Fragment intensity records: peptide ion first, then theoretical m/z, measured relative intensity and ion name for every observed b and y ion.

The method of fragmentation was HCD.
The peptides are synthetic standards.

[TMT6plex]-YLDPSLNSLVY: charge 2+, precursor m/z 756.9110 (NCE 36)
182.081   8% (y1), 281.150   6% (y2), 393.234   6% (b1), 506.318   10% (b2), 621.345   100% (b3), 718.397   6% (b4), 805.429   75% (b5), 918.513   49% (b6), 1032.556   14% (b7), 1119.588   23% (b8),
1120.589   7% (y10), 1232.672   3% (b9)

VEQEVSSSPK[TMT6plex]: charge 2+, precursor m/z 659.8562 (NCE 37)
229.118   23% (b2), 357.177   25% (b3), 376.276   14% (y1), 473.328   100% (y2), 486.219   17% (b4), 560.361   24% (y3), 647.393   30% (y4), 734.425   89% (y5), 833.493   24% (y6), 962.536   12% (y7)

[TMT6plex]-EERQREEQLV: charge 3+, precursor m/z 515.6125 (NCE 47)
118.086   26% (y1), 231.170   25% (y2), 322.682   17% (b3^2), 359.213   55% (b1), 386.711   9% (b4^2), 387.211   57% (y6^2), 488.255   23% (b2), 529.283   17% (b6^2), 593.804   100% (b7^2), 657.834   14% (b8^2),
772.415   10% (b4)

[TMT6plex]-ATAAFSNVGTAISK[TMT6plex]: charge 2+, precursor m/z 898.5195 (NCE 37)
301.207   58% (b1), 376.276   53% (y1), 402.255   60% (b2), 463.308   87% (y2), 473.292   81% (b3), 544.329   100% (b4), 576.392   36% (y3), 647.429   26% (y4), 691.398   43% (b5), 748.477   13% (y5),
778.430   25% (b6), 805.498   52% (y6), 892.473   42% (b7), 904.567   15% (y7), 991.541   20% (b8), 1018.609   10% (y8), 1048.562   9% (b9), 1105.641   18% (y9), 1149.610   10% (b10), 1220.647   9% (b11),
1252.710   10% (y10), 1323.747   6% (y11), 1333.731   5% (b12), 1394.784   5% (y12), 1420.763   2% (b13), 1495.832   4% (y13)

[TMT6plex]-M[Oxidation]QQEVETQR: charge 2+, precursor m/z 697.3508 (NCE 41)
175.119   100% (y1), 303.178   19% (y2), 377.206   11% (b1), 404.225   68% (y3), 505.264   6% (b2), 533.268   13% (y4), 632.336   38% (y5), 633.323   14% (b3), 761.379   19% (y6), 762.365   23% (b4),
861.434   7% (b5), 889.437   17% (y7), 1017.496   37% (y8)

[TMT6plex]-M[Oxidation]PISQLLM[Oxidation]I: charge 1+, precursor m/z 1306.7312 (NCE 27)
279.137   5% (y2), 377.206   65% (b1), 474.258   3% (b2), 587.342   56% (b3), 633.364   4% (y5), 674.374   32% (b4), 720.396   6% (y6), 802.433   54% (b5), 915.517   82% (b6), 930.533   78% (y8),
1028.601   100% (b7), 1175.637   46% (b8)

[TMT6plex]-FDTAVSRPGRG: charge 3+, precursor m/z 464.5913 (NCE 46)
193.611   2% (y4^2), 232.140   4% (y2), 289.162   7% (y3), 315.178   2% (y6^2), 364.712   1% (y7^2), 377.239   25% (b1), 386.215   62% (y4), 400.230   5% (y8^2), 450.754   12% (y9^2), 492.266   100% (b2),
508.268   13% (y10^2), 542.316   1% (y5), 593.313   46% (b3), 629.348   2% (y6), 664.350   20% (b4), 728.416   1% (y7), 763.419   2% (b5), 799.453   1% (y8), 900.501   1% (y9)

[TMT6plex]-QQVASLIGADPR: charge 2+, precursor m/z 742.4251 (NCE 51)
175.119   100% (y1), 272.172   97% (y2), 358.229   34% (b1), 486.287   32% (b2), 585.356   13% (b3), 656.393   11% (b4), 743.425   7% (b5)

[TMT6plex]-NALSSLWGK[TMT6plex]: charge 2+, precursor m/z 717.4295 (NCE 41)
344.213   100% (b1), 376.276   40% (y1), 415.250   96% (b2), 433.297   72% (y2), 528.334   55% (b3), 615.366   41% (b4), 619.377   56% (y3), 702.398   56% (b5), 732.461   15% (y4), 815.482   26% (b6),
819.493   16% (y5), 906.525   23% (y6), 1001.562   6% (b7), 1019.609   7% (y7), 1058.583   3% (b8), 1090.646   6% (y8)

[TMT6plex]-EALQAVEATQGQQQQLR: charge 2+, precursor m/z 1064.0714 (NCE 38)
175.119   29% (y1), 288.203   7% (y2), 359.213   79% (b1), 416.262   8% (y3), 430.250   100% (b2), 543.334   76% (b3), 544.320   17% (y4), 671.393   84% (b4), 672.379   20% (y5), 742.430   64% (b5),
800.437   4% (y6), 841.498   34% (b6), 857.459   17% (y7), 970.541   25% (b7), 985.517   10% (y8), 1041.578   14% (b8), 1086.565   14% (y9), 1142.625   6% (b9), 1157.602   28% (y10), 1270.684   3% (b10),
1286.645   25% (y11), 1327.706   2% (b11), 1385.713   16% (y12), 1455.764   2% (b12), 1456.750   20% (y13), 1583.823   1% (b13), 1584.809   11% (y14), 1697.893   4% (y15)

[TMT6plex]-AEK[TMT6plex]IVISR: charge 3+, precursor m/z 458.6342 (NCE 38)
175.119   100% (y1), 262.151   9% (y2), 301.207   10% (b1), 375.235   8% (y3), 394.258   46% (b3^2), 430.250   11% (b2), 450.800   87% (b4^2), 472.826   15% (y6^2), 474.303   13% (y4), 500.334   100% (b5^2),
537.348   14% (y7^2), 556.876   31% (b6^2), 587.388   8% (y5), 600.392   37% (b7^2), 787.508   1% (b3)

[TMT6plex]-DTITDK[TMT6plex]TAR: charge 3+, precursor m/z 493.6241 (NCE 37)
175.119   100% (y1), 246.156   8% (y2), 345.197   27% (b1), 352.734   60% (y4^2), 410.248   5% (y5^2), 446.245   35% (b2), 460.772   6% (y6^2), 517.314   9% (y7^2), 559.329   29% (b3), 566.834   31% (b6^2),
567.838   54% (y8^2), 617.358   38% (b7^2), 652.877   52% (b8^2), 660.377   11% (b4), 775.404   66% (b5), 920.536   8% (y6)

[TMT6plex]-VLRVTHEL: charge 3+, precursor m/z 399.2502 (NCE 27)
132.102   15% (y1), 261.145   2% (y2), 299.716   7% (b3^2), 329.239   3% (b1), 349.250   1% (b4^2), 398.203   1% (y3), 399.774   14% (b5^2), 442.323   1% (b2), 468.303   100% (b6^2), 532.824   26% (b7^2),
798.540   1% (b5)

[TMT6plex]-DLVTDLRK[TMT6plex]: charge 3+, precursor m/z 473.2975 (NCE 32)
323.234   100% (y3^2), 345.197   4% (b1), 376.276   6% (y1), 458.281   5% (b2), 537.348   3% (y7^2), 557.350   4% (b3), 658.397   2% (b4), 773.424   39% (b5)